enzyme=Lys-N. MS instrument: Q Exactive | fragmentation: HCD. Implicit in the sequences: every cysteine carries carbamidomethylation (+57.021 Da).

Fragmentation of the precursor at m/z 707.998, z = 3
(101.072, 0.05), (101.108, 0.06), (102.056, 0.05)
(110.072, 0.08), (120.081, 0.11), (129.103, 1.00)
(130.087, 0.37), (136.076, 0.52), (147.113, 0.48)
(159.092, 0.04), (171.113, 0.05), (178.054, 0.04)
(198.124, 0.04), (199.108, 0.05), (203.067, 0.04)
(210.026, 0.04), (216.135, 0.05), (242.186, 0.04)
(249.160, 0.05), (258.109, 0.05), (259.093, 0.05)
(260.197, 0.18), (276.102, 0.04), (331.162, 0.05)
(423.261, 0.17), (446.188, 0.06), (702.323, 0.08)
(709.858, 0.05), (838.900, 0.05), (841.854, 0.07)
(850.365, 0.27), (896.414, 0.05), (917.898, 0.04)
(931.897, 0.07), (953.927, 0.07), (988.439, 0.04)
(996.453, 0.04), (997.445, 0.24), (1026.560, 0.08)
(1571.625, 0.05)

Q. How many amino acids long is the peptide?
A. Length: 17 residues.

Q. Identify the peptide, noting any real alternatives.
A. KSDDEEAYQRQFSDYLK (confidence 99%)

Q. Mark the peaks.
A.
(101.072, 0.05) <imm. Q>, (101.108, 0.06) <a1+>, (102.056, 0.05) <imm. E>
(110.072, 0.08) <?>, (120.081, 0.11) <imm. F>, (129.103, 1.00) <y1-H2O+>
(130.087, 0.37) <y1-NH3+>, (136.076, 0.52) <imm. Y>, (147.113, 0.48) <y1+>
(159.092, 0.04) <?>, (171.113, 0.05) <?>, (178.054, 0.04) <?>
(198.124, 0.04) <b2-H2O+>, (199.108, 0.05) <b2-NH3+>, (203.067, 0.04) <SD internal>
(210.026, 0.04) <?>, (216.135, 0.05) <b2+>, (242.186, 0.04) <y2-H2O+>
(249.160, 0.05) <?>, (258.109, 0.05) <?>, (259.093, 0.05) <EE internal>
(260.197, 0.18) <y2+>, (276.102, 0.04) <?>, (331.162, 0.05) <b3+>
(423.261, 0.17) <y3+>, (446.188, 0.06) <b4+>, (702.323, 0.08) <parent-NH3+++>
(709.858, 0.05) <y11++>, (838.900, 0.05) <y13++>, (841.854, 0.07) <b14-NH3++>
(850.365, 0.27) <b14++>, (896.414, 0.05) <y14++>, (917.898, 0.04) <?>
(931.897, 0.07) <b15++>, (953.927, 0.07) <y15++>, (988.439, 0.04) <b16++>
(996.453, 0.04) <?>, (997.445, 0.24) <y16++>, (1026.560, 0.08) <?>
(1571.625, 0.05) <?>

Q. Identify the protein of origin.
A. Large ribosomal subunit protein uL18 (A0A1I8HZ64), residues 212 to 228; the same sequence is also encoded elsewhere (other genes: 4).